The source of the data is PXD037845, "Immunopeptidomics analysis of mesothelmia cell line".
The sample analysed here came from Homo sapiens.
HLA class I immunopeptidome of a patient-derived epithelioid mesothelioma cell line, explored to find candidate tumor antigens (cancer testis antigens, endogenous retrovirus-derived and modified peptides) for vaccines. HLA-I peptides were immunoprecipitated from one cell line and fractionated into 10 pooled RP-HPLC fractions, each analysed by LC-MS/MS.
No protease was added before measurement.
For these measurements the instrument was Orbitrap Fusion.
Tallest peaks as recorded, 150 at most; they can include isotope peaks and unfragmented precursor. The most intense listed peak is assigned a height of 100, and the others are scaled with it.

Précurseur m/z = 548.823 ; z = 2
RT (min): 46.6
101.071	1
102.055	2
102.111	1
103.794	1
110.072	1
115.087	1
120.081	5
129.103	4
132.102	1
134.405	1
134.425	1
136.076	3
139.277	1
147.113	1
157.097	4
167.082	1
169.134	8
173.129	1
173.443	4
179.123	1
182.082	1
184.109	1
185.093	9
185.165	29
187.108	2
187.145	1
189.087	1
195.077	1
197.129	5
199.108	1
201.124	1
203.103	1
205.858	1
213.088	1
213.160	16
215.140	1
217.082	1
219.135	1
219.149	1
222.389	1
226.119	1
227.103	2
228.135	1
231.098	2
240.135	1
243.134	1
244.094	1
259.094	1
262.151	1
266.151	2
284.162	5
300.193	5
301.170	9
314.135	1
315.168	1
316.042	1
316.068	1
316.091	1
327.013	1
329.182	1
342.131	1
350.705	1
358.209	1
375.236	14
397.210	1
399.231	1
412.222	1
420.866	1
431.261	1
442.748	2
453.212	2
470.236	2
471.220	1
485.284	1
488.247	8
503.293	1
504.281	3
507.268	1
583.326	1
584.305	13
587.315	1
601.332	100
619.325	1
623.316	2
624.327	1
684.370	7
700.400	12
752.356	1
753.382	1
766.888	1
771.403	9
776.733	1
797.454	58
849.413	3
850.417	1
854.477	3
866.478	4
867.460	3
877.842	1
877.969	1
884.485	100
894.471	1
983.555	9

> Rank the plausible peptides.
* IVSPVPESRL: 0.99

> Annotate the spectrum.
E immonium 102.055, y1 132.102, int. SP-CO 157.097, int. SP-H2O 167.082, int. PV-CO 169.134, int. SP 185.093, a2 185.165, int. VS 187.108, int. ES-CO 189.087, int. PV 197.129, int. PE-CO 199.108, b2 213.160, int. ES 217.082, int. PE 227.103, int. VSP-H2O 266.151, int. VSP 284.162, b3 300.193, y5(2+) 301.170, int. PES 314.135, y6(2+) 350.705, y3-NH3 358.209, y3 375.236, y7(2+) 399.231, y8(2+) 442.748, int. PESR 470.236, y4 504.281, y5-H2O 583.326, y5-NH3 584.305, y5 601.332, y6 700.400, y7 797.454, y8-H2O 866.478, y8-NH3 867.460, y8 884.485, y9 983.555

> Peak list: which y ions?
y1, y3, y4, y5, y6, y7, y8 and y9.

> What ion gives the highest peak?
At m/z 601.332: y5, corresponding to the last 5 residues (PESRL), charge 1+.

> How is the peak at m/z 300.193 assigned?
The peak at m/z 300.193 is the ion b3, which here means the first 3 residues (IVS), charge 1+.